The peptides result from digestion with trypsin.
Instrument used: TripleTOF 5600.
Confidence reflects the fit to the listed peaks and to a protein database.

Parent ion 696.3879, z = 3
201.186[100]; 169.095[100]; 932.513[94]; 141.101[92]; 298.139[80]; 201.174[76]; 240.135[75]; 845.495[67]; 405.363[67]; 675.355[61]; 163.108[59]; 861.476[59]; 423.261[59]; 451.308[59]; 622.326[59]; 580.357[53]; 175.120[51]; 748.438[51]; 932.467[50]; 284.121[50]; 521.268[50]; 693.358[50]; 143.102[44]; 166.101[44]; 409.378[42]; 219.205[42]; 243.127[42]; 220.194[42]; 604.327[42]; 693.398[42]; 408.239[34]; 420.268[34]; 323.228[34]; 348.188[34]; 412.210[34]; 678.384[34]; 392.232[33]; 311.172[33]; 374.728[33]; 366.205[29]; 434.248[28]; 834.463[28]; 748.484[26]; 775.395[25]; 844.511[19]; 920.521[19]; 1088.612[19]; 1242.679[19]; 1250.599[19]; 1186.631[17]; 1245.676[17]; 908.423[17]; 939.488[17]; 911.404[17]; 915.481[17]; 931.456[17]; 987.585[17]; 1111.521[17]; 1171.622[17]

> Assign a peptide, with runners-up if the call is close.
[iTRAQ8plex]-SETAPAAPAAAPPAEK[iTRAQ8plex]
Est. probability: 98%

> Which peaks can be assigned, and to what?
y2 = 580.357; y4 = 748.438; y4(2+) = 374.728; y5 = 845.495; y5(2+) = 423.261; y7 = 987.585; b3 = 622.326; b6 = 861.476; b7 = 932.513; b10 = 1171.622; b11 = 1242.679; b3-18 = 604.327; b4-18 = 675.355; internal-APA = 240.135; internal-PAE = 298.139; internal-APAA = 311.172

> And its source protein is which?
H1.2 linker histone, cluster member (H1f2, A0A0G2K654), residues 2 to 17.

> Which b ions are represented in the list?
b3, b6, b7, b10 and b11.

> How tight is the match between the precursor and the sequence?
The error is -4.8 ppm relative to the theoretical m/z of 696.3913.

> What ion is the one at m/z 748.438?
m/z 748.438 represents y4, namely the last 4 residues (PAEK), charge 1+.